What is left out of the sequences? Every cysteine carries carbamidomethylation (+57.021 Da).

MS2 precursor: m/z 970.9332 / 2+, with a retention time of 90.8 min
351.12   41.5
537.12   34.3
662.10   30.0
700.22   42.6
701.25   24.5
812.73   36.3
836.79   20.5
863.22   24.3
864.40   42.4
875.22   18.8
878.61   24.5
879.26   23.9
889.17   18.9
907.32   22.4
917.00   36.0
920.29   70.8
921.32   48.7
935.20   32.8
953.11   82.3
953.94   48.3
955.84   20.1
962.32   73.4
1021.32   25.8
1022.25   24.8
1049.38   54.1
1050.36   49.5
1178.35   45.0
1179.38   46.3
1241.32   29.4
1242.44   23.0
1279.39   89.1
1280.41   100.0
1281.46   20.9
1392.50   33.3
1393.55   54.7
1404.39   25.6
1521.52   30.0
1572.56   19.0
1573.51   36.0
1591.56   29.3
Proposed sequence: M[+31.9898]DAAQLTEEGYYSVFGK
Est. probability: 0.85
PTMs: dioxidation on M1 | Formula: C85H125N19O31S | Explained intensity: 49% | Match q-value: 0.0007 | Measured neutral mass: 1939.852 Da
Fragment annotation:
y3 351.12
y5 537.12
y6 700.22
y7 863.22
y8 920.29
y9 1049.38
y10 1178.35
y11 1279.39
y12 1392.50
y14 1591.56
y16^2 889.17
b6 662.10
b9 1021.32
b11 1241.32
b12 1404.39
b8-NH3 875.22
b14-H2O 1572.56
b14-NH3 1573.51
y6 isotope 701.25
y8 isotope 921.32
b11 isotope 1242.44

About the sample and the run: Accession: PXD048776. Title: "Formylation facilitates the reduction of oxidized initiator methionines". The biological source of the sample is Escherichia coli. Recorded for this sample: method: C18 nanoLC, Orbitrap Fusion Lumos, positive mode, DDA CID. Cleavage enzyme: trypsin. MS2 fragmentation method: CID. Expect fragment mass errors of up to 0.5 m/z.